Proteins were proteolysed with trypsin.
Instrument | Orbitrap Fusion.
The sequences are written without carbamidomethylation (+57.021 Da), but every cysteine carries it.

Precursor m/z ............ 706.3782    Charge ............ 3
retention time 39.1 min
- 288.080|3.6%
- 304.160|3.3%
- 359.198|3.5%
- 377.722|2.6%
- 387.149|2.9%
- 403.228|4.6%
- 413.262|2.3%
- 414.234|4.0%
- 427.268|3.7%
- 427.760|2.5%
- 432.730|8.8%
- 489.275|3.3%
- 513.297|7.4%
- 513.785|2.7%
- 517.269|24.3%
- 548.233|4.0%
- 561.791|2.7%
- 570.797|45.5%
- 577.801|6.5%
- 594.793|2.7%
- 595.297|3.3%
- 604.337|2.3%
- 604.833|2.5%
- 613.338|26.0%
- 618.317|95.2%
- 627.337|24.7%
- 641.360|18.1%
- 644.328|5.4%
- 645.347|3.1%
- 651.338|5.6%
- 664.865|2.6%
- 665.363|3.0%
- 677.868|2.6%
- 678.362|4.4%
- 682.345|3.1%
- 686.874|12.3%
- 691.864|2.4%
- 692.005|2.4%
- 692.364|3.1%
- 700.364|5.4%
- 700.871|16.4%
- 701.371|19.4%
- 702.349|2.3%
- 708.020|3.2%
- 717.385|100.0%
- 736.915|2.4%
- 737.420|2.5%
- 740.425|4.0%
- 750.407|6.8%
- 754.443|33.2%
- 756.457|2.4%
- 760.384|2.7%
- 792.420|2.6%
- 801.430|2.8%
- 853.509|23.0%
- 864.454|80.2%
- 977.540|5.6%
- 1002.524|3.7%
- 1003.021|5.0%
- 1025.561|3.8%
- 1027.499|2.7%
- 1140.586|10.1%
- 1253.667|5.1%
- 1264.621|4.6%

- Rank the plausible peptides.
  IGDKVQLVGDDLFVTNVER
Assignment confidence: 99%

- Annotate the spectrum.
  288.080: internal GDD
304.160: y2
359.198: y6++
377.722: b7++
387.149: internal VGDD
403.228: y3
414.234: b4
432.730: y7++
489.275: y8++
513.297: b5
517.269: y4
561.791: b11-H2O++
570.797: b11++
595.297: y10-H2O++
618.317: y5
627.337: b12++
641.360: b6
682.345: y12++
691.864: b13-H2O++
692.364: b13-NH3++
700.364: p-H2O+++
700.871: b13++
701.371: b13++ M+1
717.385: y6
737.420: b7-NH3
750.407: b14++
754.443: b7
792.420: b15-NH3++
853.509: b8
864.454: y7
977.540: y8
1002.524: y18++
1003.021: y18++ M+1
1025.561: b10
1140.586: b11
1253.667: b12
1264.621: y11

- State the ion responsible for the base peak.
  The peak at m/z 717.385 is the ion y6, which here means the last 6 residues (VTNVER), charge 1+.

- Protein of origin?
  Enolase (eno, A0A246GDY4, Flavobacterium columnare), residues 307 to 325.

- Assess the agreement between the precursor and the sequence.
  The m/z should be 706.3794 in theory, so the error is -1.7 ppm.

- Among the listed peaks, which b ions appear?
  b4, b5, b6, b7, b8, b10, b11, b12, b13 and b14.